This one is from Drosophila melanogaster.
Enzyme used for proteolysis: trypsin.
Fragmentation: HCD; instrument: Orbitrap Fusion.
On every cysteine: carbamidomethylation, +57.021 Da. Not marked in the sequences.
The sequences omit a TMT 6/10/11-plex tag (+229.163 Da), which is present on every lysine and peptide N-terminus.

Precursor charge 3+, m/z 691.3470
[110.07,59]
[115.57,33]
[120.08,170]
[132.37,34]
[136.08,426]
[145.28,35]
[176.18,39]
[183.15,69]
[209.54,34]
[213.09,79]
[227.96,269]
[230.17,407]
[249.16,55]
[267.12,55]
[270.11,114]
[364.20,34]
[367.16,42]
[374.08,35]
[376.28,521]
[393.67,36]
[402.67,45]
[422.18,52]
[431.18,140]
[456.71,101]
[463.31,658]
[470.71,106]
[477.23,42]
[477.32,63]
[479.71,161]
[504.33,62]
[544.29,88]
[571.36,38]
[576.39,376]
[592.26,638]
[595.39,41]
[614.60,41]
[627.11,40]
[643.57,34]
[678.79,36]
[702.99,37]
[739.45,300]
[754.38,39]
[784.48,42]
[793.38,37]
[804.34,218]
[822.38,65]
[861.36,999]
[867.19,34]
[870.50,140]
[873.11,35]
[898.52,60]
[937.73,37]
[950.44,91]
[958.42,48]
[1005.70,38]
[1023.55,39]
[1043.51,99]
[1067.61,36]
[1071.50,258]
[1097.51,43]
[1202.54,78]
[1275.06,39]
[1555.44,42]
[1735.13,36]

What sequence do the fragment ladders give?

The neutral mass calculated from the precursor m/z 691.3470 and charge 3+ is 2071.019 Da.

Beginning at water plus a proton (19.018), read the y ions from the C-terminus:
y1 376.28: +357.26 = K(+229.16)
y2 463.31: +87.03 = S
y3 576.39: +113.08 = L/I
y4 739.45: +163.06 = Y
y5 870.50: +131.05 = M
Last y ion to MH+: 1201.53 = a gap that this step does not resolve

Series: b; read from: N-terminus; start: a proton (1.007):
b2 477.23: +476.22 = tentatively C(+57.02) + S, after taking off the terminal +229.16, order unknown
b3 592.26: +115.03 = D
b5 804.34: +212.08 = tentatively D + P, order unknown
b6 861.36: +57.02 = G
b7 958.42: +97.06 = P
b8 1071.50: +113.08 = L/I
b9 1202.54: +131.04 = M

These singly charged ions give only part of the sequence: {476.22}D{212.08}GPLMMYLSK. I and L are not distinguished.

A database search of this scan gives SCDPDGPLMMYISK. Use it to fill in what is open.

(tmt)-SC(cam) accounts for the 476.22 gap (calc. 476.226).
PD accounts for the 212.08 gap (calc. 212.080).
Total: 2071.019 Da calculated, 2071.019 Da from the precursor.

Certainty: 0.99
Annotated peaks:
y1: 376.28
y2: 463.31
y3: 576.39
y4: 739.45
y5: 870.50
b2: 477.23
b3: 592.26
b5: 804.34
b6: 861.36
b7: 958.42
b8: 1071.50
b9: 1202.54
a8: 1043.51
internal DP: 213.09
internal PDG: 270.11
internal PDGP: 367.16
imm(Y): 136.08
whole tag: 230.17